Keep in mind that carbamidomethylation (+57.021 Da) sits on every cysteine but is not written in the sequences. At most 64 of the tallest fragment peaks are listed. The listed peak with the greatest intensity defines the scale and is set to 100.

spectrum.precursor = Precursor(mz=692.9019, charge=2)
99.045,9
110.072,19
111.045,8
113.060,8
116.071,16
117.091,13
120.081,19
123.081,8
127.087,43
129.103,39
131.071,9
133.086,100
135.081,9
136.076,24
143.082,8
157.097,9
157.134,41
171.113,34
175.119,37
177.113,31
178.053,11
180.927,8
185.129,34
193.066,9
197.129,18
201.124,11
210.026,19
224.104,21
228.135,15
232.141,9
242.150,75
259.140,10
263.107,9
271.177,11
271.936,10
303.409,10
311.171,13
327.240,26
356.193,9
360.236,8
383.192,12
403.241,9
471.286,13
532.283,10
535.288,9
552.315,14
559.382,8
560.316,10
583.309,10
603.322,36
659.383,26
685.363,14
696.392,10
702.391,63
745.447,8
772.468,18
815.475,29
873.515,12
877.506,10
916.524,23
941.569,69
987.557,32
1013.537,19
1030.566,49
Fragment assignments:
- 175.119: y1 +R
- 232.141: y2 +G
- 403.241: y3 +K(carb)
- 532.283: y4 +E
- 603.322: y5 +A
- 702.391: y6 +V
- 815.475: y7 +I
- 916.524: y8 +T
- 1030.566: y9 +N
- 171.113: b2 +IG
- 242.150: b3 +A
- 685.363: y6-NH3
- 1013.537: y9-NH3
- 552.315: b6-H2O
- 356.193: int. GAIN
Candidate sequences:
1) IGAINTIVAEK(carb)GR (90%)
Modifications: carbamylation on K11; Molecular formula: C59H105N19O19; Calculated monoisotopic mass: 1383.7834 Da; Mass error: +4.2 ppm; Share of listed intensity explained: 32%; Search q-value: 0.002; Organism: Candidatus Nitrospira; Measured neutral mass: 1383.789 Da; Order not fixed by the main ion series: I1-G2

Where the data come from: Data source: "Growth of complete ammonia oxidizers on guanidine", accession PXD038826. The biological material was derived from Candidatus Nitrospira inopinata. Cleaved with trypsin. The mass spectrometer used was Q Exactive HF, with HCD as the fragmentation method.